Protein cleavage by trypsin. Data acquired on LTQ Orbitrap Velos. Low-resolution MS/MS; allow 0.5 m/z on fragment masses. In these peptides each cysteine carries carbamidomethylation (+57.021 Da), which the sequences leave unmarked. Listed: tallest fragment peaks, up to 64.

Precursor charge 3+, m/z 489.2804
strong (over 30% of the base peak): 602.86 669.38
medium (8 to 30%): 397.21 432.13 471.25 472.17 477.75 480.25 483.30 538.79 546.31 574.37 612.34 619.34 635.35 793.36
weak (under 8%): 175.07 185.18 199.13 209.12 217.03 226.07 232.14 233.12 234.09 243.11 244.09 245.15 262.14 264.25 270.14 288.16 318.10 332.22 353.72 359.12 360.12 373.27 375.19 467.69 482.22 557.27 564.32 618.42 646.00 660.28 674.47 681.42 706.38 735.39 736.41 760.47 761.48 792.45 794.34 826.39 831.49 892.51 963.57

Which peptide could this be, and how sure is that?
KNFIAVSAANRFK, 99%

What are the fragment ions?
b2-NH3+ 226.07, y5++ 318.10, y6++ 353.72, b3-NH3+ 373.27, y7++ 397.21, y9++ 482.22, prec-H2O+++ 483.30, y10++ 538.79, y4-H2O+ or a5+ 546.31, b5-NH3+ 557.27, y4+ 564.32, b5+ 574.37, y11++ 612.34, y5-NH3+ 618.42, y5+ 635.35, y12++ 669.38, y6+ 706.38, b7+ 760.47, y7+ 793.36, y7+ 13C 794.34, b8+ 831.49, y8+ 892.51, y9+ 963.57

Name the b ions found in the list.
b5, b7 and b8.

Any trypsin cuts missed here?
Yes; the enzyme missed 2, after K1 and R11.

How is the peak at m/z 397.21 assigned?
Identity of m/z 397.21: y7++ - the last 7 residues (SAANRFK), charge 2+.